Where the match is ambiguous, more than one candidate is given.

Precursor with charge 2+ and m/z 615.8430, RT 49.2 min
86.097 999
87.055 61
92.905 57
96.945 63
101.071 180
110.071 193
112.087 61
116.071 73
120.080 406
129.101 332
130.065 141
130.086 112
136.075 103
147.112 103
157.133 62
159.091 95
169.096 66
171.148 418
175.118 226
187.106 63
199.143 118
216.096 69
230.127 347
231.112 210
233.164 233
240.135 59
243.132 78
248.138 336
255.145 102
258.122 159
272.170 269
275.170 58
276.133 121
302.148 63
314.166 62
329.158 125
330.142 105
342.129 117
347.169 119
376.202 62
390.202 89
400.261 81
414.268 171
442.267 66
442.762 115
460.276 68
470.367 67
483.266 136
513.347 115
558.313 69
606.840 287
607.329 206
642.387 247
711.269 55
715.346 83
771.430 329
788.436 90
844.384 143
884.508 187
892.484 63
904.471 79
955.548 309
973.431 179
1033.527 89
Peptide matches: {"QFALEELKRP": 0.99}
Molecular formula: C56H91N15O16; Calculated mass: 1229.6768 Da; Mass error: -4.4 ppm; Share of listed intensity explained: 51%; Source protein: Uncharacterized protein (NITMOv2_3355, A0A0K2GGJ7); Position in protein: 221-230; Measured neutral mass: 1229.671 Da
What each peak is:
| m/z | ion |
|---|---|
| 116.07 | y1 |
| 272.17 | y2 |
| 400.26 | y3 |
| 513.35 | y4 |
| 642.39 | y5 |
| 771.43 | y6 |
| 884.51 | y7 |
| 442.76 | y7 2+ |
| 955.55 | y8 |
| 276.13 | b2 |
| 347.17 | b3 |
| 558.31 | b9 2+ |
| 255.15 | y2-NH3 |
| 258.12 | b2-H2O |
| 329.16 | b3-H2O |
| 330.14 | b3-NH3 |
| 101.07 | a1 |
| 248.14 | a2 |
| 606.84 | precursor-H2O 2+ |
| 607.33 | precursor-NH3 2+ |
| 243.13 | internal-LE |
| 86.10 | L/I immonium |
| 112.09 | R-NH3 immonium |
| 120.08 | F immonium |

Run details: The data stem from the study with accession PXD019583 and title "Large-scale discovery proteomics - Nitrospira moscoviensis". The sample originates from Nitrospira moscoviensis. Conditions of this sample: run type: fraction series; strain: M-1; genome: NZ_CP011801.1; material: cells; medium: NOB mineral salts medium with nitrite; setting: membrane bioreactor, steady state; extract: soluble protein fraction, high pH reversed-phase fractionated; fraction: high pH fraction 4. Protease: trypsin. Instrument for these spectra: Q Exactive.